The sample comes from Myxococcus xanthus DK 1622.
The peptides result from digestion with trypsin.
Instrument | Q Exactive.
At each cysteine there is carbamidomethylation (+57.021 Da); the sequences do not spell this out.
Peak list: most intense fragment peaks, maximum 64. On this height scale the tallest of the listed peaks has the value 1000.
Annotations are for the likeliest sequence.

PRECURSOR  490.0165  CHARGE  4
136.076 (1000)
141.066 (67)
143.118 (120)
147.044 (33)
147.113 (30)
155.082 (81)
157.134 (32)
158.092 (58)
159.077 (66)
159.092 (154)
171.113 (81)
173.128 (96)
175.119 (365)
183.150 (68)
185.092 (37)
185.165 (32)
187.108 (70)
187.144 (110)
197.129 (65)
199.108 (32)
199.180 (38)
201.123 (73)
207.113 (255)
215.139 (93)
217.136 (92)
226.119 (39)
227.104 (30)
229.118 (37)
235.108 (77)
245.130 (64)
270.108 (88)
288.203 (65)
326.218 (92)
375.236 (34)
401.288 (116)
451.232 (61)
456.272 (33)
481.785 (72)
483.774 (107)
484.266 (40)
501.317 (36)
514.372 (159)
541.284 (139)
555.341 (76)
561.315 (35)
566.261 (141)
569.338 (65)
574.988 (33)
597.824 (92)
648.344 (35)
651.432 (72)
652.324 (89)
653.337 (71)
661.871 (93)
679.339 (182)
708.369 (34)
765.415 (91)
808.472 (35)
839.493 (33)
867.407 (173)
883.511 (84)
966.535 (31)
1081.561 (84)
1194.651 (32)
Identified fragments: 136.076 immonium Y, 175.119 y1, 207.113 a2, 514.372 y4, 541.284 y9++, 401.288 y3, 483.774 y8++, 661.871 y11++, 326.218 y5++, 597.824 y10++, 1081.561 y9, 235.108 b2, 201.123 LD-CO internal, 651.432 y5, 141.066 GT-H2O internal, 159.077 GT internal, 288.203 y2, 158.092 y1-NH3, 229.118 LD internal, 574.988 y15+++, 1194.651 y10, 966.535 y8
First choice: YAGTEIKLDGEEHLILR, secure
Modified residues: none | Calculated mass: 1956.0316 Da | Precursor error: +2.7 ppm | Matched intensity: 52% | Bond coverage: 10 of 16 | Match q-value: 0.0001 | From protein: Co-chaperonin GroES (groES, Q1D2S2) | Location: 70-86 | Organism: Myxococcus xanthus | Neutral mass: 1956.037 Da
Apparently also in the isolation window: LGMLDFER/2 at m/z 490.75, with 171.113 b2, 451.232 y3, 566.261 y4, 679.339 y5, 867.407 y7